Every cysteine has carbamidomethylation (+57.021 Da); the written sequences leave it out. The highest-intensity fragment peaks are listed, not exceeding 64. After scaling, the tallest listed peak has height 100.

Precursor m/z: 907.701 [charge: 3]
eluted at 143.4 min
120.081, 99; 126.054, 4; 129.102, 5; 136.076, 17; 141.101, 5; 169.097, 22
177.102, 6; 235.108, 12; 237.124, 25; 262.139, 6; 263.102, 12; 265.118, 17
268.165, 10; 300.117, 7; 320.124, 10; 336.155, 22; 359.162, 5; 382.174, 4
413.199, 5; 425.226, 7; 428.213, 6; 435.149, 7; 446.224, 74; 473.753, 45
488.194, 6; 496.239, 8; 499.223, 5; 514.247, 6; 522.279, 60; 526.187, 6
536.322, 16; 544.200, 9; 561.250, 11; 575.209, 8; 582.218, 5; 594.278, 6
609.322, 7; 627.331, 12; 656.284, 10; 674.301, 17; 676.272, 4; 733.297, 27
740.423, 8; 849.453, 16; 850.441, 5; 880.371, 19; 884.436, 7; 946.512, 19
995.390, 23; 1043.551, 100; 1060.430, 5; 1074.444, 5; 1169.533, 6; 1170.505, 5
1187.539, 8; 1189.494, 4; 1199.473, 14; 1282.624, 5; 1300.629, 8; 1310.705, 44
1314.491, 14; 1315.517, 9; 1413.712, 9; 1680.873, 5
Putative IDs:
  TYAYFAGGDAGDAFDGFDFGDDPSDK, 0.99
Modified residues: none
Molecular formula: C122H157N27O45
Share of listed intensity explained: 43%
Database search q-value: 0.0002
Source protein: Fibrinogen gamma chain (FGG, P02679)
Residues: 303-328
Neutral mass: 2720.081 Da
Cleavage: one end was not made by the enzyme
Order not fixed by the main ion series: T1-Y2, F5-G11, A13-F14, G16-F17, P23-S24, D25-K26
Peak assignments:
ion	m/z
imm(F)	120.081
y1-H2O	129.102
imm(Y)	136.076
a2	237.124
y2	262.139
b2	265.118
int. DPS	300.117
int. FDG	320.124
b3	336.155
int. AYF	382.174
y4-H2O	428.213
int. DGFD	435.149
y4	446.224
b4	499.223
y5	561.250
y6	676.272
y7	733.297
y8	880.371
y9	995.390
b11	1074.444
b12	1189.494
y11	1199.473
y12	1314.491

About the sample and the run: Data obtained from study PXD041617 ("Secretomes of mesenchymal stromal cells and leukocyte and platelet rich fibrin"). organism=Homo sapiens. The study compares the secreted proteome of human bone marrow mesenchymal stromal cells with that of leukocyte- and platelet-rich fibrin, an established growth-factor therapy, in the context of wound healing and regeneration. Conditioned media from three donors per group were analysed by label-free quantitative proteomics, with an additional pooled sample per group. The sample: material: L-PRF conditioned medium; extract: conditioned medium, 3 kDa ultrafiltration. Proteolysis: trypsin. Instrument = LTQ Orbitrap Elite; fragmentation = HCD.